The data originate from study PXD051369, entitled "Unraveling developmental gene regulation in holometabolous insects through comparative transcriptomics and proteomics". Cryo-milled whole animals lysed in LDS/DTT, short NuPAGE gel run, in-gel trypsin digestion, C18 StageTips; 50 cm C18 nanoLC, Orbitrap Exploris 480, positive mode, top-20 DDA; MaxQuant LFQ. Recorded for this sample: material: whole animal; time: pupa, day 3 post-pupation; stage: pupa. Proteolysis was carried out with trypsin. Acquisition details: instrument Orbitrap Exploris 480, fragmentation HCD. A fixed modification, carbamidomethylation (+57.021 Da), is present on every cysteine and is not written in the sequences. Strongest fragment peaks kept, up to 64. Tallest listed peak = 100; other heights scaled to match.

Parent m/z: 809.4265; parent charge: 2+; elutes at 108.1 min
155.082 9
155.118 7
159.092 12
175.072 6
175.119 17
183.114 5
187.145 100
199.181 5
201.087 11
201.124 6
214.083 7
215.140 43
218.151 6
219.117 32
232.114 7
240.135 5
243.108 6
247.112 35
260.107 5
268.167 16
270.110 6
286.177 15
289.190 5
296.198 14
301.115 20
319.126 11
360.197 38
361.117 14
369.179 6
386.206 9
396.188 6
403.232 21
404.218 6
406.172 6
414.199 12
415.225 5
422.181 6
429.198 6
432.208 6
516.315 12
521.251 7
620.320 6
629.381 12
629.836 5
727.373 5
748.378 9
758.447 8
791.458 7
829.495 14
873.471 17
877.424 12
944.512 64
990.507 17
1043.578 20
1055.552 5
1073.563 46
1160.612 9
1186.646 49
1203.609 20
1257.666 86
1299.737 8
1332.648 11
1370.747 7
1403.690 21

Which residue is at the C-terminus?
Arginine, symbol R.

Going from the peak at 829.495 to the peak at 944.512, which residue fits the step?
Between the peaks lies a gap of 115.017, matching aspartate (D), for which the residue mass is 115.027.

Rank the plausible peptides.
SSGSIIEDTVNNLIR, almost certain

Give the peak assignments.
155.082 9 ?
155.118 7 ?
159.092 12 ?
175.072 6 b2
175.119 17 y1
183.114 5 ?
187.145 100 ?
199.181 5 ?
201.087 11 ?
201.124 6 ?
214.083 7 b3-H2O
215.140 43 ?
218.151 6 ?
219.117 32 ?
232.114 7 ?
240.135 5 ?
243.108 6 ?
247.112 35 ?
260.107 5 ?
268.167 16 ?
270.110 6 ?
286.177 15 ?
289.190 5 ?
296.198 14 ?
301.115 20 b4-H2O
319.126 11 b4
360.197 38 ?
361.117 14 ?
369.179 6 ?
386.206 9 ?
396.188 6 ?
403.232 21 ?
404.218 6 a5
406.172 6 ?
414.199 12 b5-H2O
415.225 5 ?
422.181 6 ?
429.198 6 ?
432.208 6 b5
516.315 12 ?
521.251 7 ?
620.320 6 ?
629.381 12 y5
629.836 5 ?
727.373 5 ?
748.378 9 ?
758.447 8 ?
791.458 7 ?
829.495 14 y7
873.471 17 ?
877.424 12 ?
944.512 64 y8
990.507 17 ?
1043.578 20 ?
1055.552 5 y9-H2O
1073.563 46 y9
1160.612 9 ?
1186.646 49 y10
1203.609 20 ?
1257.666 86 ?
1299.737 8 y11
1332.648 11 ?
1370.747 7 ?
1403.690 21 ?

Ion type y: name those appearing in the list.
y1, y5, y7, y8, y9, y10 and y11.